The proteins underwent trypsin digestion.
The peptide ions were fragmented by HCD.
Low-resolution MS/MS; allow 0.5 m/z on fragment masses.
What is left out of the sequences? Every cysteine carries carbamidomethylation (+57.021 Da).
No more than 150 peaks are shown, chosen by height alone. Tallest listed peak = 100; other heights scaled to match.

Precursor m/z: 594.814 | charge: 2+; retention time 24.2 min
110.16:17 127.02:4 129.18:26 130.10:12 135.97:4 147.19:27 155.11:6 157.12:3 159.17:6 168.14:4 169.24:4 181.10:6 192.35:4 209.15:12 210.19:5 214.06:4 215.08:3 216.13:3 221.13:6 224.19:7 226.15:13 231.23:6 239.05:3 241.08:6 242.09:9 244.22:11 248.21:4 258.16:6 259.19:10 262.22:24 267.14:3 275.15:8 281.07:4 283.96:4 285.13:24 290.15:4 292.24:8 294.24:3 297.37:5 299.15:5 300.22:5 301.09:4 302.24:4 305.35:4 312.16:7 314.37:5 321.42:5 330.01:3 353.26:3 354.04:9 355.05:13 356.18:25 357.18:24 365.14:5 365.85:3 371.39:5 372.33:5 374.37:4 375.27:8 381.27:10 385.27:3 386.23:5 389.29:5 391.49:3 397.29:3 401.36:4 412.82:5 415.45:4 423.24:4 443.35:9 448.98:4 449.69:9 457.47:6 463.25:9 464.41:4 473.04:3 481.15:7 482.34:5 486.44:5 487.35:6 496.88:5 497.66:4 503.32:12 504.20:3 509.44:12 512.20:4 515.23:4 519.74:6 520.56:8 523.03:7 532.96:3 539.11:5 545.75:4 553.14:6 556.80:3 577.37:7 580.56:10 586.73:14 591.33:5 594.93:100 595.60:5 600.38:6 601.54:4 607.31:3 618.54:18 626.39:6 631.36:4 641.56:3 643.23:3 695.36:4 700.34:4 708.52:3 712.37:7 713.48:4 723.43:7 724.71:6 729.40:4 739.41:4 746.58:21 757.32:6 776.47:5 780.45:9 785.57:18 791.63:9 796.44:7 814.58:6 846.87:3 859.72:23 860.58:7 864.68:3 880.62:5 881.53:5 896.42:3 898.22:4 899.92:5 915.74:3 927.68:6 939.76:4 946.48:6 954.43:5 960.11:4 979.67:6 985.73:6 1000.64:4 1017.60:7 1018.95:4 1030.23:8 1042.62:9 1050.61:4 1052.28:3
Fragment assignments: y1 +K (147.19) | y2 +D (262.22) | y3 +I (375.27) | y4 +Q (503.32) | y5 +D (618.54) | y6 +K (746.58) | y7 +L (859.72) | y9 +SA (1017.60) | y9²⁺ (509.44) | b3 +GNS (259.19) | b5 +AL (443.35) | b8 +KDQ (814.58) | b10 +ID (1042.62) | y1-H2O (129.18) | b2-NH3 (155.11) | b4-H2O (312.16) | b8-H2O (796.44) | a3 (231.23) | y4+i (504.20) | y7+i (860.58)
Sequences that fit:
1. GNSALKDQIDK (confidence 0.99)
Mods: none; Molecular formula: C49H85N15O19; Theoretical neutral mass: 1187.6146 Da; Explained intensity: 22%; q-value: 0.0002; Organism: Deinococcus radiodurans; Order taken from the database: G1-N2